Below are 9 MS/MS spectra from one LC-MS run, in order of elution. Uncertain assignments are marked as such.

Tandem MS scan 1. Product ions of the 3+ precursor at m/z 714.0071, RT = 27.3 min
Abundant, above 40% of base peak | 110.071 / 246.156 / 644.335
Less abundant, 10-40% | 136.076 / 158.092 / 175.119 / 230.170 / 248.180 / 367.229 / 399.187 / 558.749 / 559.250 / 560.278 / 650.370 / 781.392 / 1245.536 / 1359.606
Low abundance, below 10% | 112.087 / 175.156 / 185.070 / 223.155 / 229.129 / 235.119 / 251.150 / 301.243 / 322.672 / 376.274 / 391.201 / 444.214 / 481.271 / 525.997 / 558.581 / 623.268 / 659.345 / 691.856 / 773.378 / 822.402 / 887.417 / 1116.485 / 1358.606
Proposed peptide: (tmt)-HNYENNDELHPSVDAR at M+1
Match confidence: near certain, 99%
Competing matches: none in contention
Elemental formula: C87[13C]4H136N27[15N]O32; Explained intensity: 84%; Cleavages seen: 10 of 15; From protein: Adenylyl cyclase beta (PF3D7_0802600, C0H4R1); Organism: Plasmodium falciparum; Stretches of unproven order: N6-D7, H10-D14
Marked peaks: 175.119 y1+ | 246.156 y2+ | 781.392 y7+ | 391.201 y7++ | 367.229 b1+ | 481.271 b2+ | 644.335 b3+ | 322.672 b3++ | 773.378 b4+ | 887.417 b5+ | 444.214 b5++ | 1116.485 b7+ | 558.749 b7++ | 1245.536 b8+ | 623.268 b8++ | 1358.606 b9+ | 158.092 y1-NH3+ | 229.129 y2-NH3+ | 223.155 internal-LH-CO | 235.119 internal-HP | 251.150 internal-LH | 399.187 internal-PSVD | 110.071 H immonium | 112.087 R-NH3 immonium | 136.076 Y immonium | 230.170 cleaved tag | 559.250 b7++ M+1 | 1359.606 b9+ M+1

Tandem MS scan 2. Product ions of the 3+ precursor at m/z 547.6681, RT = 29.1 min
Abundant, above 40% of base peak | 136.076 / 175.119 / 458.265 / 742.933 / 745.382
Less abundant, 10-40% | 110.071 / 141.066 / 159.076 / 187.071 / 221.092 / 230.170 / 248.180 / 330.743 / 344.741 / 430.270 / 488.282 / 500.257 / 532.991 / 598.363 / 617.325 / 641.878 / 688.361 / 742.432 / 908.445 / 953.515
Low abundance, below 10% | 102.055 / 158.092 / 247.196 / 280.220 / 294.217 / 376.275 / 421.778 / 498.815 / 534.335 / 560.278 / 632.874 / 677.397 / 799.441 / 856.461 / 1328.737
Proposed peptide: (tmt)-K(tmt)TPGPGAQSALR
Match confidence: near certain, 99%
Competing matches: none in contention
Elemental formula: C66[13C]8H127N19[15N]2O20; Explained intensity: 27%; Cleavages seen: 10 of 11; From protein: 40S ribosomal protein S11 (PF3D7_0516200, A0A5K1K925); Organism: Plasmodium falciparum; Stretches of unproven order: P5-G6
Marked peaks: 175.119 y1+ | 799.441 y8+ | 856.461 y9+ | 953.515 y10+ | 294.217 b1++ | 344.741 b2++ | 421.778 b4++ | 498.815 b6++ | 534.335 b7++ | 598.363 b8++ | 641.878 b9++ | 677.397 b10++ | 158.092 y1-NH3+ | 632.874 b9-H2O++ | 230.170 cleaved tag

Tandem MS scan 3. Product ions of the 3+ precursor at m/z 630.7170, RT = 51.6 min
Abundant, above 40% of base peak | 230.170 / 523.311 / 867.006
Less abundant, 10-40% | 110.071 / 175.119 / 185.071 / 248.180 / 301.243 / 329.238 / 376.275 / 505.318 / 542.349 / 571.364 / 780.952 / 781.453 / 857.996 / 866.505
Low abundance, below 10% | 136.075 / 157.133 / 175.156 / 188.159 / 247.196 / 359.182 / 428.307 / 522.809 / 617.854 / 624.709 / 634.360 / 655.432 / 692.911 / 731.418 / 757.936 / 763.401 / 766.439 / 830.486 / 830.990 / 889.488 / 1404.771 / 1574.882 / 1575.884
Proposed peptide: (tmt)-VVNINK(tmt)EEEK(tmt) at M+1
Match confidence: near certain, 99%
Competing matches: none in contention
Elemental formula: C75[13C]12H148N17[15N]3O25; Explained intensity: 42%; Cleavages seen: 8 of 9; From protein: PFC0325c protein (PFC0325c, Q689C5); Organism: Plasmodium falciparum; Stretches of unproven order: N5-K6
Marked peaks: 376.275 y1+ | 505.318 y2+ | 634.360 y3+ | 763.401 y4+ | 617.854 y6++ | 731.418 y8++ | 780.952 y9++ | 329.238 b1+ | 428.307 b2+ | 542.349 b3+ | 655.432 b4+ | 692.911 b8++ | 301.243 a1+ | 624.709 precursor-NH3+++ | 230.170 cleaved tag | 781.453 y9++ M+1

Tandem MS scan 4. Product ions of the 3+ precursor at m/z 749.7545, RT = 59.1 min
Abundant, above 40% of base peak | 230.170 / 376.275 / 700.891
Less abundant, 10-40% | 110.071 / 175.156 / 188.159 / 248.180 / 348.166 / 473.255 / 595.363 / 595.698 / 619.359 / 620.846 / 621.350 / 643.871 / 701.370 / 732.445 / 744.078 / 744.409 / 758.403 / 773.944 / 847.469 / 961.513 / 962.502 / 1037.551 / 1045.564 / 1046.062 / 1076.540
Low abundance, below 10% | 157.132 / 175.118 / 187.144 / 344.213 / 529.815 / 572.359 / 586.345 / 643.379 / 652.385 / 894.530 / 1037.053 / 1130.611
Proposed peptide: (tmt)-NEIDK(tmt)LNN(deam)DINEK(tmt)
Match confidence: likely, 65%
Competing matches: (tmt)-NEIDK(tmt)LN(deam)NDINEK(tmt) [long shot, 35%]
From protein: Protein PFC0760c (PFC0760c, O77384); Organism: Plasmodium falciparum
Marked peaks for the leading candidate: 376.275 y1+ | 619.359 y3+ | 732.445 y4+ | 847.469 y5+ | 962.502 y6+ | 1076.540 y7+ | 773.944 y9++ | 344.213 b1+ | 473.255 b2+ | 586.345 b3+ | 701.370 b4+ | 529.815 b5++ | 643.379 b7++ | 700.891 b8++ | 758.403 b9++ | 744.078 precursor-NH3+++ | 230.170 cleaved tag | 744.409 precursor-NH3+++ M+1

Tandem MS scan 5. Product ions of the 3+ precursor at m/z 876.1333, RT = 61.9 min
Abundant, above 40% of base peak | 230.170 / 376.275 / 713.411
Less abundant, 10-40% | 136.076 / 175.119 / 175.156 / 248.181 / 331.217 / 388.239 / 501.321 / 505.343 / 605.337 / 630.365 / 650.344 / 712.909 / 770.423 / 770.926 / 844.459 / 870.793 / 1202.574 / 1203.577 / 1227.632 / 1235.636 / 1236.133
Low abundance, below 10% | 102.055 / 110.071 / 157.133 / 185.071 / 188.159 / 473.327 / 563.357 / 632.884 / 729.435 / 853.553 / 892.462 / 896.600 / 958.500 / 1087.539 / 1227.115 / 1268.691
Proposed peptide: (tmt)-TGIEVDNEN(deam)GNEDIYK(tmt)K(tmt)
Match confidence: near certain, 99%
Competing matches: none in contention
Elemental formula: C105[13C]12H187N24[15N]3O40; Explained intensity: 58%; Cleavages seen: 12 of 16; From protein: AP2 domain transcription factor, putative (PF3D7_0613800, C6KSY0); Organism: Plasmodium falciparum; Stretches of unproven order: G10-D13, Y15-K16
Marked peaks: 376.275 y1+ | 896.600 y3+ | 505.343 y4++ | 712.909 y8++ | 770.423 y9++ | 331.217 b1+ | 388.239 b2+ | 501.321 b3+ | 630.365 b4+ | 729.435 b5+ | 844.459 b6+ | 958.500 b7+ | 1087.539 b8+ | 1202.574 b9+ | 473.327 a3+ | 102.055 E immonium | 136.076 Y immonium | 230.170 cleaved tag | 770.926 y9++ M+1 | 1203.577 b9+ M+1

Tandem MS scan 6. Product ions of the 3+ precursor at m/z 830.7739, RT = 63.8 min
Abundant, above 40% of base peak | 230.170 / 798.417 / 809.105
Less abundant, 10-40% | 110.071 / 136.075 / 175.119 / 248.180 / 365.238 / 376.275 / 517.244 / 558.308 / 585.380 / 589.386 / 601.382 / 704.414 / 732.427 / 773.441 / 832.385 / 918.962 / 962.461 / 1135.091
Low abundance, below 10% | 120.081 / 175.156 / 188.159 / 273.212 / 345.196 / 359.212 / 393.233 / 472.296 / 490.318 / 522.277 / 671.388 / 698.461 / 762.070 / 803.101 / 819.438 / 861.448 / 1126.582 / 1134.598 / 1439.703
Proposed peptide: (tmt)-YEM(ox)LEDSTVK(tmt)DDVNK(tmt) at M+1
Match confidence: near certain, 99%
Competing matches: none in contention
Elemental formula: C99[13C]12H180N21[15N]3O37S; Explained intensity: 46%; Cleavages seen: 8 of 14; From protein: Uncharacterized protein (PF3D7_1312800, Q8IEJ4); Organism: Plasmodium falciparum; Stretches of unproven order: M3-D6, S7-K10
Marked peaks: 376.275 y1+ | 490.318 y2+ | 589.386 y3+ | 704.414 y4+ | 819.438 y5+ | 732.427 y9++ | 393.233 b1+ | 522.277 b2+ | 962.461 b6-CH4SO+ | 365.238 a1+ | 809.105 precursor-CH4SO+++ | 136.075 Y immonium | 230.170 cleaved tag

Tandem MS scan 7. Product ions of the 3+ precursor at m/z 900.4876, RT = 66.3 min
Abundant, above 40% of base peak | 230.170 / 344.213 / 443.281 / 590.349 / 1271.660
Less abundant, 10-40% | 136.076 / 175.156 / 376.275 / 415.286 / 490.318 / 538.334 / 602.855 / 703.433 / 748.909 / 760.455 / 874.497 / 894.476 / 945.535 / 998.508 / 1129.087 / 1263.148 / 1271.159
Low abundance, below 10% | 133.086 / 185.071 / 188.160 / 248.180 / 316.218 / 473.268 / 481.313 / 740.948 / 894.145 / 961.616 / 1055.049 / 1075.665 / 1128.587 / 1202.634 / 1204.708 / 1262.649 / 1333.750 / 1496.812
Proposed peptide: (tmt)-NVFIGNAQEYEENNK(tmt)NK(tmt) at M+1
Match confidence: near certain, 99%
Competing matches: none in contention
Elemental formula: C110[13C]12H191N28[15N]3O37; Explained intensity: 80%; Cleavages seen: 14 of 16; From protein: Nucleoporin NUP138, putative (PF3D7_0903500, Q8I3B3); Organism: Plasmodium falciparum; Stretches of unproven order: Q8-E9, N14-K15
Marked peaks: 376.275 y1+ | 490.318 y2+ | 961.616 y4+ | 481.313 y4++ | 1075.665 y5+ | 538.334 y5++ | 1204.708 y6+ | 602.855 y6++ | 1333.750 y7+ | 1496.812 y8+ | 748.909 y8++ | 998.508 y13++ | 1055.049 y14++ | 1128.587 y15++ | 344.213 b1+ | 443.281 b2+ | 590.349 b3+ | 703.433 b4+ | 760.455 b5+ | 874.497 b6+ | 945.535 b7+ | 1202.634 b9+ | 316.218 a1+ | 415.286 a2+ | 894.145 precursor-H2O+++ | 894.476 precursor-NH3+++ | 136.076 Y immonium | 230.170 cleaved tag | 1129.087 y15++ M+1

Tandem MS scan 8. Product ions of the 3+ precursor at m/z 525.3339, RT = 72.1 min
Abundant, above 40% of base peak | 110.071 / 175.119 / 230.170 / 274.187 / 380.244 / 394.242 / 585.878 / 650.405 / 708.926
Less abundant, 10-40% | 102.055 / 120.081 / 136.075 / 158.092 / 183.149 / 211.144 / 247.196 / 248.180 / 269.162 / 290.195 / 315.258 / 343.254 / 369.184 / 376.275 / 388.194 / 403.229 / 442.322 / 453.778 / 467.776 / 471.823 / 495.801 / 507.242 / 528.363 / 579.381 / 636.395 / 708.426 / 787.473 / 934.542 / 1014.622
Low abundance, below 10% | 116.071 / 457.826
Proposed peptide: (tmt)-IIK(tmt)EIDEVR at M+1
Match confidence: near certain, 99%
Competing matches: none in contention
Elemental formula: C65[13C]8H127N15[15N]2O20; Explained intensity: 38%; Cleavages seen: 6 of 8; From protein: Oxidation resistance protein 1 (PF3D7_0919800, Q8I2V5); Organism: Plasmodium falciparum; Stretches of unproven order: I2-E4
Marked peaks: 175.119 y1+ | 274.187 y2+ | 403.229 y3+ | 343.254 b1+ | 471.823 b4++ | 528.363 b5++ | 585.878 b6++ | 158.092 y1-NH3+ | 315.258 a1+ | 102.055 E immonium | 230.170 cleaved tag

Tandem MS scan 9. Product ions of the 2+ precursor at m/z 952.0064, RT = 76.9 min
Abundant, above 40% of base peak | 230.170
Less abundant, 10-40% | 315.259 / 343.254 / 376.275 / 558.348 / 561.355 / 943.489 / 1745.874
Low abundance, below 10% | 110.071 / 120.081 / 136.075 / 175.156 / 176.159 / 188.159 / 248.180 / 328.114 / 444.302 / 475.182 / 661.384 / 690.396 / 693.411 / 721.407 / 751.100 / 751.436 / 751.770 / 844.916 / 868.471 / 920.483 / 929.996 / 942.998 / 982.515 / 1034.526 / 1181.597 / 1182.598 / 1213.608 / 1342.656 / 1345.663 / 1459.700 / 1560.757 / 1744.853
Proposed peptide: (tmt)-LTNYFNTEEGQK(tmt) at M+1
Match confidence: near certain, 99%
Competing matches: none in contention
Elemental formula: C79[13C]8H134N18[15N]2O27; Explained intensity: 63%; Cleavages seen: 9 of 11; From protein: Lysine decarboxylase-like protein, putative (PF3D7_0413700, Q8I1V0); Organism: Plasmodium falciparum; Stretches of unproven order: T7-E8, G10-Q11
Marked peaks: 376.275 y1+ | 561.355 y3+ | 690.396 y4+ | 920.483 y6+ | 1034.526 y7+ | 1181.597 y8+ | 343.254 b1+ | 444.302 b2+ | 558.348 b3+ | 721.407 b4+ | 868.471 b5+ | 982.515 b6+ | 315.259 a1+ | 693.411 a4+ | 120.081 F immonium | 136.075 Y immonium | 230.170 cleaved tag | 1182.598 y8+ M+1

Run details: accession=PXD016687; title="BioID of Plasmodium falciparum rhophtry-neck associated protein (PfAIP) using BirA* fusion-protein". This sample is of Plasmodium falciparum origin. Schizont-stage infected erythrocytes purified, lysed; streptavidin pull-down of biotinylated proteins, on-bead trypsin digestion, TMT6plex labelling and pooling; nanoLC C18 (HSS T3), Q Exactive Plus, positive DDA. The sample: material: schizont-infected erythrocytes; genotype: PfAIP-2xFKBP-GFP with mCherry-FRB-BirA* ligase; extract: streptavidin enrichment of biotinylated proteins; method: TMT labelling, nanoLC-MS/MS Q Exactive Plus, positive DDA; mixed samples: rapalog-treated and untreated. The sample was digested using trypsin.